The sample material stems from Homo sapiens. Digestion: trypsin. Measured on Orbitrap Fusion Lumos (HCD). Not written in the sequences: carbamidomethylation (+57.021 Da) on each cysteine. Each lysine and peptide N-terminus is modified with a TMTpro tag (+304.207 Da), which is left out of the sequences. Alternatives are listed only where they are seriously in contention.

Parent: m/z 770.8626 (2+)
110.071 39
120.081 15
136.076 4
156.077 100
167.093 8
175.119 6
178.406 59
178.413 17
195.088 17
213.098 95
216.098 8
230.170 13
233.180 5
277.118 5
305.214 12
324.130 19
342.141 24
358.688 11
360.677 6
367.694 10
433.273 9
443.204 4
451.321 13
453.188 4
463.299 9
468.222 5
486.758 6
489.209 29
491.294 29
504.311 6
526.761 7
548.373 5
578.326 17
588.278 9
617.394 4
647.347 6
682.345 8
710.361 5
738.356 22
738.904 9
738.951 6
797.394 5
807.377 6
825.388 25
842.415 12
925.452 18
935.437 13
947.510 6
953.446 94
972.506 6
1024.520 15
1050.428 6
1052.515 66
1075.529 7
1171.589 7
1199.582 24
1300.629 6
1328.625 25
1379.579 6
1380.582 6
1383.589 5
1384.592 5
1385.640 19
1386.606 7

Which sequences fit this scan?
WSCSQVFEGH
Match confidence: confident, 99%

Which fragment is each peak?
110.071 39 imm(H)
120.081 15 imm(F)
136.076 4 unknown
156.077 100 y1
167.093 8 unknown
175.119 6 unknown
178.406 59 unknown
178.413 17 unknown
195.088 17 y2-H2O
213.098 95 y2
216.098 8 int(SQ)
230.170 13 unknown
233.180 5 unknown
277.118 5 int(FE)
305.214 12 tag ion
324.130 19 y3-H2O
342.141 24 y3
358.688 11 unknown
360.677 6 unknown
367.694 10 unknown
433.273 9 unknown
443.204 4 unknown
451.321 13 unknown
453.188 4 unknown
463.299 9 a1
468.222 5 unknown
486.758 6 unknown
489.209 29 y4
491.294 29 b1
504.311 6 unknown
526.761 7 unknown
548.373 5 unknown
578.326 17 b2
588.278 9 y5
617.394 4 unknown
647.347 6 unknown
682.345 8 unknown
710.361 5 a3
738.356 22 b3
738.904 9 unknown
738.951 6 unknown
797.394 5 a4
807.377 6 b4-H2O
825.388 25 b4
842.415 12 unknown
925.452 18 a5
935.437 13 b5-H2O
947.510 6 unknown
953.446 94 b5
972.506 6 unknown
1024.520 15 a6
1050.428 6 y9
1052.515 66 b6
1075.529 7 unknown
1171.589 7 a7
1199.582 24 b7
1300.629 6 a8
1328.625 25 b8
1379.579 6 unknown
1380.582 6 unknown
1383.589 5 unknown
1384.592 5 unknown
1385.640 19 b9
1386.606 7 unknown